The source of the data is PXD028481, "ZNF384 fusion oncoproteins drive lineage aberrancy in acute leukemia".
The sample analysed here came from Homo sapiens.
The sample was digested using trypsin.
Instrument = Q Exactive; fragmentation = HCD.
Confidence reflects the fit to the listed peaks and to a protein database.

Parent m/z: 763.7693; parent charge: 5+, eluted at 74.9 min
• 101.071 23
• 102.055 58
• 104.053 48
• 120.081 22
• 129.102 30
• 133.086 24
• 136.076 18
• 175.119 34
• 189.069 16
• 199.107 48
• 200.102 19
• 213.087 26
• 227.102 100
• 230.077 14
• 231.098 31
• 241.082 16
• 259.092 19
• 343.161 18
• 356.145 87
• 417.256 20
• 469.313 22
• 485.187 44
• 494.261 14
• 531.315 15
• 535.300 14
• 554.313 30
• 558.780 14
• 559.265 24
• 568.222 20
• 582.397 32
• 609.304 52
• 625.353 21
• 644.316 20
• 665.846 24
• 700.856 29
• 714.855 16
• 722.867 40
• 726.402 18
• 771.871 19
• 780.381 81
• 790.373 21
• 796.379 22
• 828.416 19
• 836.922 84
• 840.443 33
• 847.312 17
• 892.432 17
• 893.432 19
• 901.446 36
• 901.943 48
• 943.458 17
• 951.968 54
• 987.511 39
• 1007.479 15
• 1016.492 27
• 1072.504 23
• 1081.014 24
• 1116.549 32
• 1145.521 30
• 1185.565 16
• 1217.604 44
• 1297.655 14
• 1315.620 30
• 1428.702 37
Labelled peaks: 175.119 is y1 +R; 417.256 is y3 +NK; 554.313 is y4 +H; 625.353 is y5 +A; 726.402 is y6 +T; 840.443 is y7 +N; 987.511 is y8 +F; 494.261 is y8^2+; 1116.549 is y9 +E; 558.780 is y9^2+; 1217.604 is y10 +T; 609.304 is y10^2+; 665.846 is y11^2+ +L; 722.867 is y12^2+ +N; 780.381 is y13^2+ +D; 836.922 is y14^2+ +L; 901.446 is y15^2+ +E; 951.968 is y16^2+ +T; 1016.492 is y17^2+ +E; 1081.014 is y18^2+ +E; 796.379 is y20^3+ +PE; 189.069 is b2 +MG; 847.312 is b8; 1145.521 is b11 +KGL; 1315.620 is b13 +LG; 1428.702 is b14 +L; 714.855 is b14^2+; 892.432 is b17^2+ +PEE; 1007.479 is b19^2+ +ET; 771.871 is y13-NH3^2+; 828.416 is y14-NH3^2+; 943.458 is y16-NH3^2+; 1072.504 is y18-NH3^2+; 199.107 is int PE-CO; 213.087 is int ET-H2O; 227.102 is int PE; 230.077 is int DN; 231.098 is int ET; 241.082 is int EE-H2O; 259.092 is int EE; 343.161 is int LDN; 356.145 is int PEE; 485.187 is int PEEE; 102.055 is immonium E; 104.053 is immonium M; 120.081 is immonium F; 901.943 is y15^2+ isotope
Peptide candidates:
1) MGGEDDELKGLLGLPEEETELDNLTEFNTAHNKR, almost certain, 99%
Chemical formula: C161H256N44O61S; Calculated mass: 3813.8003 Da; Protein's organism: Homo sapiens; Order not fixed by the main ion series: M1-G2, G3-L8, K9-L11, L12-G13, P15-E16, N32-K33